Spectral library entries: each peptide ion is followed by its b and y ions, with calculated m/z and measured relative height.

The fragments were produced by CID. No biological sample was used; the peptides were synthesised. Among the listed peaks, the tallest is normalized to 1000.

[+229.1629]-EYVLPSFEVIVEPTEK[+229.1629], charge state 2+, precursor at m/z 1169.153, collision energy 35
```
359.213:50 (b1)
376.276:60 (y1)
505.318:40 (y2)
522.276:220 (b2)
572.345:10 (y8(2+))
606.366:10 (y3)
621.345:430 (b3)
703.419:500 (y4)
734.429:600 (b4)
831.481:40 (b5)
832.461:200 (y5)
858.985:10 (y13(2+))
918.513:30 (b6)
931.530:200 (y6)
1044.614:160 (y7)
1065.582:80 (b7)
1143.682:110 (y8)
1194.624:90 (b8)
1272.725:90 (y9)
1293.693:190 (b9)
1406.777:160 (b10)
1419.793:40 (y10)
1505.845:200 (b11)
1506.825:110 (y11)
1603.878:1000 (y12)
1634.888:280 (b12)
1716.962:150 (y13)
1816.031:50 (y14)
1962.031:30 (b15)
1979.094:30 (y15)
```

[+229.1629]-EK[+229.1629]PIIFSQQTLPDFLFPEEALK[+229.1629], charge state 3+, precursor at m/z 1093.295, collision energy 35
```
359.213:10 (b1)
376.276:60 (y1)
458.271:30 (y6(2+))
489.360:20 (y2)
520.349:10 (b5(2+))
531.805:40 (y7(2+))
560.397:50 (y3)
637.400:40 (b7(2+))
661.882:10 (y9(2+))
689.440:30 (y4)
701.429:80 (b8(2+))
716.471:50 (b2)
765.458:290 (b9(2+))
767.921:50 (y11(2+))
815.982:710 (b10(2+))
818.482:20 (y5)
824.463:40 (y12(2+))
872.524:470 (b11(2+))
915.535:680 (y6)
921.050:50 (b12(2+))
926.608:40 (b4)
939.017:20 (y14(2+))
978.564:320 (b13(2+))
1003.046:80 (y15(2+))
1039.692:80 (b5)
1052.098:220 (b14(2+))
1062.603:360 (y7)
1108.640:210 (b15(2+))
1175.687:130 (y8)
1176.638:80 (y18(2+))
1182.174:640 (b16(2+))
1186.760:40 (b6)
1273.792:30 (b7)
1295.222:30 (b18(2+))
1322.756:100 (y9)
1359.743:20 (b19(2+))
1395.262:20 (b20(2+))
1401.851:40 (b8)
1437.783:20 (y10)
1451.804:70 (b21(2+))
1460.335:20 (y21(2+))
1529.909:50 (b9)
1534.835:1000 (y11)
1630.957:30 (b10)
1647.920:40 (y12)
1744.041:170 (b11)
1748.967:30 (y13)
```

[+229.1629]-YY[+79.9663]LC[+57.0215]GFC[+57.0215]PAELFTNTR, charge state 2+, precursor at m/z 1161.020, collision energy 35
```
390.210:30 (y3)
393.234:80 (b1)
491.257:70 (y4)
636.263:100 (b2)
638.326:110 (y5)
749.347:120 (b3)
751.410:250 (y6)
786.850:10 (y13(2+))
843.392:20 (y14(2+))
880.452:90 (y7)
909.378:110 (b4)
951.489:30 (y8)
966.399:80 (b5)
1048.542:440 (y9)
1113.468:1000 (b6)
1208.573:240 (y10)
1273.498:210 (b7)
1355.641:50 (y11)
1370.551:20 (b8)
1412.663:140 (y12)
1441.588:50 (b9)
1570.631:140 (b10)
1572.693:120 (y13)
1683.715:70 (b11)
1685.777:80 (y14)
1830.783:50 (b12)
1928.807:30 (y15)
```

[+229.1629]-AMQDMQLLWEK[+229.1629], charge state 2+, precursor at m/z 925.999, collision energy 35
```
301.207:90 (b1)
376.276:300 (y1)
432.248:120 (b2)
505.318:240 (y2)
560.306:110 (b3)
675.333:1000 (b4)
691.398:580 (y3)
804.482:380 (y4)
806.374:180 (b5)
934.432:300 (b6)
1045.624:130 (y6)
1047.516:480 (b7)
1160.600:530 (b8)
1176.665:710 (y7)
1291.692:150 (y8)
1346.680:130 (b9)
1419.750:90 (y9)
1475.722:190 (b10)
1550.791:140 (y10)
```

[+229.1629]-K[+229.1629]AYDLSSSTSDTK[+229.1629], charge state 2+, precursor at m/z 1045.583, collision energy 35
```
376.276:60 (y1)
477.323:750 (y2)
587.428:190 (b1)
592.350:70 (y3)
658.465:110 (b2)
679.382:70 (y4)
706.395:10 (b9(2+))
780.430:60 (y5)
807.425:130 (b11(2+))
821.529:100 (b3)
857.949:20 (b12(2+))
867.462:90 (y6)
936.555:1000 (b4)
954.494:110 (y7)
1049.640:40 (b5)
1136.672:130 (b6)
1154.610:690 (y9)
1223.704:50 (b7)
1269.637:80 (y10)
1310.736:40 (b8)
1411.783:30 (b9)
1432.700:90 (y11)
1498.815:30 (b10)
1503.738:200 (y12)
1613.842:650 (b11)
1714.890:30 (b12)
```

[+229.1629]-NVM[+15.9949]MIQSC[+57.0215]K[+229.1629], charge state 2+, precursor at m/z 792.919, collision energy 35
```
443.282:500 (b2)
623.338:1000 (y3)
751.397:1000 (y4)
834.442:500 (b5)
864.481:500 (y5)
```

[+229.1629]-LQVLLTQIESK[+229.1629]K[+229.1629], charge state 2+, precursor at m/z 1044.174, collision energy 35
```
343.254:180 (b1)
376.276:160 (y1)
471.313:510 (b2)
570.381:570 (b3)
595.879:20 (y6(2+))
646.403:60 (y7(2+))
683.465:790 (b4)
702.945:60 (y8(2+))
733.534:150 (y2)
759.487:80 (y9(2+))
796.549:700 (b5)
809.021:90 (y10(2+))
820.566:720 (y3)
856.540:180 (b11(2+))
873.050:280 (y11(2+))
897.597:350 (b6)
949.608:550 (y4)
1025.656:320 (b7)
1062.692:370 (y5)
1138.740:270 (b8)
1190.751:340 (y6)
1267.782:440 (b9)
1291.799:1000 (y7)
1354.814:90 (b10)
1404.883:670 (y8)
1517.967:560 (y9)
1617.035:220 (y10)
1712.072:190 (b11)
1745.094:190 (y11)
```

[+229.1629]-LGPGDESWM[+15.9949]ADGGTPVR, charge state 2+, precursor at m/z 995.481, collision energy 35
```
343.254:70 (b1)
371.240:40 (y3)
400.276:70 (b2)
472.288:10 (y4)
529.309:10 (y5)
554.350:20 (b4)
586.331:1000 (y6)
669.377:610 (b5)
701.358:40 (y7)
772.395:40 (y8)
795.846:20 (y15(2+))
798.419:130 (b6)
824.357:30 (y16(2+))
885.452:50 (b7)
919.430:20 (y9)
1071.531:50 (b8)
1105.510:20 (y10)
1192.542:70 (y11)
1218.566:20 (b9)
1289.603:40 (b10)
1321.584:280 (y12)
1404.630:470 (b11)
1518.673:10 (b13)
1590.685:50 (y15)
1619.721:20 (b14)
1647.707:70 (y16)
1815.842:20 (b16)
```

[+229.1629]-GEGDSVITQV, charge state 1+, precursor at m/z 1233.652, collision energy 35
```
416.234:60 (b2)
473.256:30 (b3)
588.283:790 (b4)
675.315:270 (b5)
774.383:710 (b6)
887.467:1000 (b7)
988.515:380 (b8)
1116.573:620 (b9)
```

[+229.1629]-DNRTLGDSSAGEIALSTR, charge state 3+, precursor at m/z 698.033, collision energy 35
```
308.174:30 (b3(2+))
345.197:200 (b1)
358.698:20 (b4(2+))
363.199:20 (y3)
415.240:20 (b5(2+))
443.751:20 (b6(2+))
459.240:30 (b2)
476.283:40 (y4)
501.264:1000 (b7(2+))
544.780:30 (b8(2+))
547.320:140 (y5)
588.296:60 (b9(2+))
603.802:30 (y12(2+))
615.341:20 (b3)
623.815:70 (b10(2+))
632.312:20 (y13(2+))
652.326:70 (b11(2+))
660.404:170 (y6)
688.854:20 (y14(2+))
716.847:280 (b12(2+))
773.389:150 (b13(2+))
789.446:30 (y7)
808.908:190 (b14(2+))
817.429:20 (y16(2+))
829.473:20 (b5)
846.468:140 (y8)
865.450:140 (b15(2+))
874.450:400 (y17(2+))
908.966:20 (b16(2+))
917.505:70 (y9)
959.489:50 (b17(2+))
1001.521:20 (b7)
1004.537:50 (y10)
1088.553:10 (b8)
1091.569:350 (y11)
1263.618:10 (y13)
```

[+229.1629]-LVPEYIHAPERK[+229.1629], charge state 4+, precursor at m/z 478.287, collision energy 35
```
266.692:60 (y2(2+))
322.861:470 (y6(3+))
343.254:50 (b1)
360.556:130 (y7(3+))
376.276:50 (y1)
379.740:180 (y4(2+))
415.258:1000 (y5(2+))
442.323:340 (b2)
457.924:10 (y9(3+))
483.788:540 (y6(2+))
490.275:130 (y10(3+))
512.291:20 (b11(3+))
523.298:10 (y11(3+))
532.377:30 (y2)
540.330:500 (y7(2+))
541.316:180 (b7(2+))
576.834:40 (b8(2+))
621.861:450 (y8(2+))
668.418:410 (b4)
686.383:90 (y9(2+))
689.882:20 (b10(2+))
734.909:60 (y10(2+))
758.472:50 (y4)
829.509:10 (y5)
831.481:260 (b5)
944.565:90 (b6)
```